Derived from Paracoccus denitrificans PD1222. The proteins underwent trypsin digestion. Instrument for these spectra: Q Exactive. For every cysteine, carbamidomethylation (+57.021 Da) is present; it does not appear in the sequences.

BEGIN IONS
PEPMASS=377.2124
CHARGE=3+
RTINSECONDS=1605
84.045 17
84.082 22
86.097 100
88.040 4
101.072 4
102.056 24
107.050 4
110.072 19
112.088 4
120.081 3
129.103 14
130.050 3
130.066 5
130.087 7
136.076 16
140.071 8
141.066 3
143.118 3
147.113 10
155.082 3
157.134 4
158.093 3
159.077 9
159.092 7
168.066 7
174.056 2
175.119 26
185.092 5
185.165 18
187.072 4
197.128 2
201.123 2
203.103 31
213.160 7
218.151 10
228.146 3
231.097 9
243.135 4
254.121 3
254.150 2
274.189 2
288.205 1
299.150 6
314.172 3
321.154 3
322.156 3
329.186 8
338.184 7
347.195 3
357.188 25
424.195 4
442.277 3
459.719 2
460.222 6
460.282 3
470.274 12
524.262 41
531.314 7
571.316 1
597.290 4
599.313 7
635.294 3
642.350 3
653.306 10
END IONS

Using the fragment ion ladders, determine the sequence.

The precursor m/z of 377.2124 at charge 3+ translates to a neutral mass of 1128.615 Da.

Series: y; read from: C-terminus; start: water plus a proton (19.018):
y1 147.113: +128.095 = K
y2 218.151: +71.038 = A
y3 347.195: +129.044 = E
y4 460.282: +113.087 = L/I
y5 531.314: +71.032 = A
Last y ion to MH+: 598.31 = a gap, not read here

b ladder as read from the N-terminus, with a proton (1.007) as the base:
b2 228.146: +227.139 = possibly A + R, or L/I + N, or Q + V
b3 357.188: +129.042 = E
b4 470.274: +113.086 = L/I
b5 599.313: +129.039 = E

Together the steps give [227.139 Da]ELEALEAK, with each open stretch written as its mass. Read L as L or I.

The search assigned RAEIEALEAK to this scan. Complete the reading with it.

227.139 = RA (calculated 227.138)
The peptide's calculated mass is 1128.614 Da.

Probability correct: 0.99
Ions assigned:
| m/z | ion |
|---|---|
| 86.10 | imm(L/I) |
| 357.19 | b3 |
| 102.06 | imm(E) |
| 84.08 | imm(K-NH3) |
| 84.05 | imm(E-H2O) |
| 129.10 | y1-H2O |
| 470.27 | b4 |
| 218.15 | y2 |
| 147.11 | y1 |
| 329.19 | y3-H2O |
| 531.31 | y5 |
| 130.09 | y1-NH3 |
| 599.31 | b5 |
| 112.09 | imm(R-NH3) |
| 228.15 | b2 |
| 460.28 | y4 |
| 442.28 | a4 |
| 314.17 | int(AEI) |
| 347.20 | y3 |
| 642.35 | y6-H2O |
| 201.12 | y2-NH3 |